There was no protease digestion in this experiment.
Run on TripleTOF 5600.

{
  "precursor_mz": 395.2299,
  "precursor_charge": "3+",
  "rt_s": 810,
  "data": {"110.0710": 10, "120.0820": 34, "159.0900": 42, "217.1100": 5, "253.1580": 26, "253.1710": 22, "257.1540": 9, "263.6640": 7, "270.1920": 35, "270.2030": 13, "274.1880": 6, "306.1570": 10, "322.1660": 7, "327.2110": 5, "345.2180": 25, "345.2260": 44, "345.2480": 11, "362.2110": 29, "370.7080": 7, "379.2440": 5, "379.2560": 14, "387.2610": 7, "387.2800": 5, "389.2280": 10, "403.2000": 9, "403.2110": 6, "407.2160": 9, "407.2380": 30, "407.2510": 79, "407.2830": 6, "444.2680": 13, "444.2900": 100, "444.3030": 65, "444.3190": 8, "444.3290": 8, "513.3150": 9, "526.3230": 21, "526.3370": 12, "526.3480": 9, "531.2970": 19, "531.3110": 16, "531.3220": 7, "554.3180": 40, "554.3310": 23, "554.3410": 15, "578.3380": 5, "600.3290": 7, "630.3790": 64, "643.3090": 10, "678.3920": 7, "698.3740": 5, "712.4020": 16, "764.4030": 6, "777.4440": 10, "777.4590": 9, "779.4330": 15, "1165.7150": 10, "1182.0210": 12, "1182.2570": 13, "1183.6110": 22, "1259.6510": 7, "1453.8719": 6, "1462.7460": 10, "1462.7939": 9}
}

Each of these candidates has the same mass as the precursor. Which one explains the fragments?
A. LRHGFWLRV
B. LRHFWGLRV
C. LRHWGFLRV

B, which is LRHFWGLRV.

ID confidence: very strong, 98%
Interpreted peaks: imm. H 110.07, imm. F 120.08, imm. W 159.09, b_2 270.19, y_2 274.19, b_5++ 370.71, a_3 379.26, y_6++ 389.23, b_3 407.25, y_4 444.29, a_4 526.32, b_4 554.32, y_5 630.38, y_6 777.44